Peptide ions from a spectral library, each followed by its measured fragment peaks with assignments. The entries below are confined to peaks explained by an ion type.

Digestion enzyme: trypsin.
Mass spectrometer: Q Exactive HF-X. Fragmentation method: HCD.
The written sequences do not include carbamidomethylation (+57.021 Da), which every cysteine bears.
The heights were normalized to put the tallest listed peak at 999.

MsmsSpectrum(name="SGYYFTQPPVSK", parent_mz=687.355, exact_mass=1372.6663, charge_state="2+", peaks=[(120.083,133,"imm. F"),(129.104,238,"y(1)-18"),(130.088,59,"y(1)-17"),(136.078,999,"imm. Y"),(147.115,144,"y(1)"),(234.148,94,"y(2)"),(294.187,57,"int. PPV"),(308.128,365,"b(3)"),(430.272,64,"y(4)"),(527.326,827,"y(5)"),(756.436,206,"y(7)"),(903.505,271,"y(8)"),(1066.572,139,"y(9)")])
Assignment confidence: good, 90%

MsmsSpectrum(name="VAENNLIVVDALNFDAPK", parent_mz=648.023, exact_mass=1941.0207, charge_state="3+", peaks=[(120.083,440,"imm. F"),(129.104,249,"y(1)-18"),(147.115,384,"y(1)"),(215.106,349,"int. VD"),(228.137,224,"int. NL"),(244.169,865,"y(2)"),(272.163,271,"a(3)"),(314.175,335,"int. VVD"),(315.207,430,"y(3)"),(342.181,268,"int. NNL"),(430.236,241,"y(4)"),(528.248,327,"b(5)"),(577.305,353,"y(5)"),(624.306,394,"b(6)-17"),(641.335,690,"b(6)"),(691.350,999,"y(6)"),(737.393,440,"b(7)-17"),(754.419,561,"b(7)"),(804.440,577,"y(7)"),(853.489,267,"b(8)"),(875.469,486,"y(8)"),(990.500,953,"y(9)"),(1089.574,530,"y(10)"),(1188.639,354,"y(11)")])
Assignment confidence: firm, 99%

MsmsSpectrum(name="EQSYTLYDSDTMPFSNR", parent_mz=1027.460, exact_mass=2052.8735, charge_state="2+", peaks=[(136.078,273,"imm. Y"),(175.122,186,"y(1)"),(240.101,347,"b(2)-18"),(258.111,356,"b(2)"),(327.134,361,"b(3)-18"),(345.145,188,"b(3)"),(376.199,145,"y(3)"),(591.247,188,"b(5)-18"),(620.323,999,"y(5)"),(852.415,219,"y(7)"),(1054.475,336,"y(9)"),(1169.505,455,"y(10)"),(1332.570,553,"y(11)"),(1445.655,206,"y(12)"),(1546.711,182,"y(13)")])
Assignment confidence: firm, 99%